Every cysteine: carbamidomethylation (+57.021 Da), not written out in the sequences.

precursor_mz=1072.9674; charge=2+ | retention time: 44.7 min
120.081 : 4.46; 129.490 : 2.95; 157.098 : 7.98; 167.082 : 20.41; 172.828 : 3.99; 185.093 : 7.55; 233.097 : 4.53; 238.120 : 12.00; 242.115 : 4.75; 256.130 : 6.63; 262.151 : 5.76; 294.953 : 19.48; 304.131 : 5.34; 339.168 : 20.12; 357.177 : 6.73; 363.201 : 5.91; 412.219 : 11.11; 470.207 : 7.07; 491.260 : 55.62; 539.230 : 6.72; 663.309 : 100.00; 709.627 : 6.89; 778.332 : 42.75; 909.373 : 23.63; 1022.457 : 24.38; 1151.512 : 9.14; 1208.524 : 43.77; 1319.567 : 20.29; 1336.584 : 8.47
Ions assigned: {"120.081": "Imm-F", "157.098": "a2+", "167.082": "b2-H2O+", "185.093": "b2+", "233.097": "int. TM", "238.120": "b3-H2O+", "256.130": "b3+", "262.151": "y2+", "304.131": "int. ATM", "339.168": "b4-H2O+", "357.177": "b4+", "363.201": "y3+", "470.207": "b5-H2O+", "491.260": "y4+", "663.309": "y6+", "778.332": "y7+", "909.373": "y8+", "1022.457": "y9+", "1151.512": "y10+", "1208.524": "y11+", "1319.567": "y12-NH3+", "1336.584": "y12+"}
Peptide candidates: {"PSATMSSFQGELMDGDQTSR": 0.99}
Calculated mass: 2143.9150 Da; Bonds covered: 13 of 19; Residues the ladder does not order: P1-S2, M5-F8, G15-D16, S19-R20

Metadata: The sample was sourced from Homo sapiens. Note that fragmentation was by HCD.